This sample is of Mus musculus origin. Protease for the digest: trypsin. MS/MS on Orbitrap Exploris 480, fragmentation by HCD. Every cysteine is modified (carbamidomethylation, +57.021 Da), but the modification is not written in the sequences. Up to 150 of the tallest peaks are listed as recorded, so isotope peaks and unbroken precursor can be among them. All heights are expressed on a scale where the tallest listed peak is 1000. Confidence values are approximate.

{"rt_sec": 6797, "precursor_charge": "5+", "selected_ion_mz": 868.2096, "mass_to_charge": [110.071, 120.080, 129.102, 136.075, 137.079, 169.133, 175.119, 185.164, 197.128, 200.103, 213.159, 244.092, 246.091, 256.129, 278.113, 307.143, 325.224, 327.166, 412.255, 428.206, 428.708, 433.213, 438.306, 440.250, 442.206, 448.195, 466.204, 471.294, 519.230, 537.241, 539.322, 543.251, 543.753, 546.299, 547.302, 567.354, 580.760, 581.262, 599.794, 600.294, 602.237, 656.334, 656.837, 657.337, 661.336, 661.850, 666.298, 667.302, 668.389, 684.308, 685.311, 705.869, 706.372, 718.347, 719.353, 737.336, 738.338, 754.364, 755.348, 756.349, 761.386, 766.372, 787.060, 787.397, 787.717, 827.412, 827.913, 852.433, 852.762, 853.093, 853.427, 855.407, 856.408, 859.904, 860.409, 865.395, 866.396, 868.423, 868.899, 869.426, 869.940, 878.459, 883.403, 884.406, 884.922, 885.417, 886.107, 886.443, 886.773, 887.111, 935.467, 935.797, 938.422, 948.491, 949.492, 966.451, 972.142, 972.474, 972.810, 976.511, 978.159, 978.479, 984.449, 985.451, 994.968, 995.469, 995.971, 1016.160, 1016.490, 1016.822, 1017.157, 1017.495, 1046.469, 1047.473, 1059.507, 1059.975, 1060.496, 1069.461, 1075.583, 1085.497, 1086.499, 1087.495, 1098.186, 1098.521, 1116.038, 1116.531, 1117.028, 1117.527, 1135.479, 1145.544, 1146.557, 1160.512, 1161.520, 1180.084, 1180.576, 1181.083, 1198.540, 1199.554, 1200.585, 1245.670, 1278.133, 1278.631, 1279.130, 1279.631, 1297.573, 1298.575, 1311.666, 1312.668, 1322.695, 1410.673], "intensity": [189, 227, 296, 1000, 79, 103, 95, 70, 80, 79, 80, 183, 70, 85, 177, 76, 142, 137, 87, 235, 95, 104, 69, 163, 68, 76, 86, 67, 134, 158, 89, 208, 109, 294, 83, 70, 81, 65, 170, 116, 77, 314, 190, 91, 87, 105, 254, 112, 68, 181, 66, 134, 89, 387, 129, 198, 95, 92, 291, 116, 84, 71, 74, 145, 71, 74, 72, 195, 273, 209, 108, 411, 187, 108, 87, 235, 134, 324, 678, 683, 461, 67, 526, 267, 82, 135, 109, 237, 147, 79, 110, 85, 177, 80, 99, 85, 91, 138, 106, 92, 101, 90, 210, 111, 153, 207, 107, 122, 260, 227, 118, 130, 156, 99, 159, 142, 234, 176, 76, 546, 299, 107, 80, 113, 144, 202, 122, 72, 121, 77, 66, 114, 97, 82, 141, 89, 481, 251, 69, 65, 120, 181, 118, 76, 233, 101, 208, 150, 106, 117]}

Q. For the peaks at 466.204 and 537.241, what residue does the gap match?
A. The two peaks differ by 71.037; this matches alanine (A), residue mass 71.037.

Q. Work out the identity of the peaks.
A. 175.119 y1 +R, 433.213 y4 +GNS, 546.299 y5 +L, 718.347 y7 +GD, 855.407 y8 +H, 428.206 y8++, 984.449 y9 +E, 1085.497 y10 +T, 543.251 y10++, 599.794 y11++ +I, 1311.666 y12 +L, 656.334 y12++, 705.869 y13++ +V, 827.412 y15++ +DQ, 884.922 y16++ +D, 966.451 y17++ +Y, 994.968 y18++ +G, 1116.038 y20++ +IE, 1180.084 y21++ +K, 787.060 y21+++, 1278.133 y23++ +PV, 852.433 y23+++, 886.107 y24+++ +T, 1016.160 y27+++ +DQF, 466.204 b5, 537.241 b6 +A, 684.308 b7 +F, 755.348 b8 +A, 883.403 b9 +Q, 442.206 b9++, 1046.469 b10 +Y, 1160.512 b11 +N, 580.760 b11++, 1180.576 y11-H2O, 761.386 y14-NH3++, 448.195 b5-H2O, 519.230 b6-H2O, 666.298 b7-H2O, 737.336 b8-H2O, 865.395 b9-H2O, 169.133 internal PV-CO, 185.164 internal VL-CO, 197.128 internal PV, 200.103 internal AQ, 213.159 internal VL, 244.092 internal DQ, 246.091 internal NM, 278.113 internal YN, 325.224 internal PVK, 438.306 internal PVKI, 567.354 internal PVKIE, 110.071 H immonium, 120.080 F immonium, 136.075 Y immonium, 137.079 Y immonium 13C, 428.708 y8++ 13C, 543.753 y10++ 13C, 547.302 y5 13C, 581.262 b11++ 13C, 600.294 y11++ 13C, 656.837 y12++ 13C, 657.337 y12++ 13C2, 667.302 b7-H2O 13C, 685.311 b7 13C, 706.372 y13++ 13C, 719.353 y7 13C, 738.338 b8-H2O 13C, 756.349 b8 13C, 787.397 y21+++ 13C, 827.913 y15++ 13C, 852.762 y23+++ 13C, 853.093 y23+++ 13C2, 853.427 y23+++ 13C3, 856.408 y8 13C, 866.396 b9-H2O 13C, 884.406 b9 13C, 885.417 y16++ 13C, 886.443 y24+++ 13C, 886.773 y24+++ 13C2, 887.111 y24+++ 13C3, 985.451 y9 13C, 995.469 y18++ 13C, 995.971 y18++ 13C2, 1016.490 y27+++ 13C, 1016.822 y27+++ 13C2, 1017.157 y27+++ 13C3, 1047.473 b10 13C, 1086.499 y10 13C, 1087.495 y10 13C2, 1116.531 y20++ 13C, 1117.028 y20++ 13C2, 1117.527 y20++ 13C3, 1161.520 b11 13C, 1278.631 y23++ 13C, 1279.130 y23++ 13C2, 1279.631 y23++ 13C3, 1312.668 y12 13C

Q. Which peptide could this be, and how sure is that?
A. EGAAHAFAQYNMDQFTPVKIEGYDDQVLITEHGDLGNSR, 99%

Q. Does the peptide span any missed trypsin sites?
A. Yes: after K19 (1 in all).